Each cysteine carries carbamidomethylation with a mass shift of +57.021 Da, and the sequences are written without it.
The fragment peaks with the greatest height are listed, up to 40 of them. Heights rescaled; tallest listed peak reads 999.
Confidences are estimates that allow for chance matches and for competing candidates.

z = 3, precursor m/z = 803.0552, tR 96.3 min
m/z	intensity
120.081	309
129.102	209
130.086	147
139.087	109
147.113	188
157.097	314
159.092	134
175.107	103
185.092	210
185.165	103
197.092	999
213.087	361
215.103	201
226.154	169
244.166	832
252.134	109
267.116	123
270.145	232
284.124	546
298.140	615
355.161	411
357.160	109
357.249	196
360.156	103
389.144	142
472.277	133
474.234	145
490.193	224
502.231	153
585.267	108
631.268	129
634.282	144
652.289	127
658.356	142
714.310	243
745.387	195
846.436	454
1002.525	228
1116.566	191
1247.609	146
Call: (ac)-ATTPDAAFETLMNGVTSWDLPK
Confidence: 99%
Chemical formula: C107H163N25O36S | Cleavages seen: 11 of 21 | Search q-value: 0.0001 | Order not fixed by the main ion series: A1-T2, T3-L11, G14-V15
Identified fragments:
y1: 147.113
y2: 244.166
y3: 357.249
y4: 472.277
y5: 658.356
y6: 745.387
y7: 846.436
y9: 1002.525
y10: 1116.566
y11: 1247.609
b2: 215.103
y1-H2O: 129.102
y1-NH3: 130.086
y2-H2O: 226.154
b2-H2O: 197.092
b3-H2O: 298.140
b7-H2O: 652.289
GV internal: 157.097
PD-CO internal: 185.092
PD internal: 213.087
PDA internal: 284.124
PDAA internal: 355.161
SWD internal: 389.144
VTSW internal: 474.234
TSWD internal: 490.193
SWDL internal: 502.231
PDAAFE internal: 631.268
immonium F: 120.081
immonium W: 159.092

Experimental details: The sample is from Mus musculus. Experimental condition: material: prostate; treatment: untreated; time: 8 weeks. Digestion: trypsin. These are HCD spectra acquired on Q Exactive.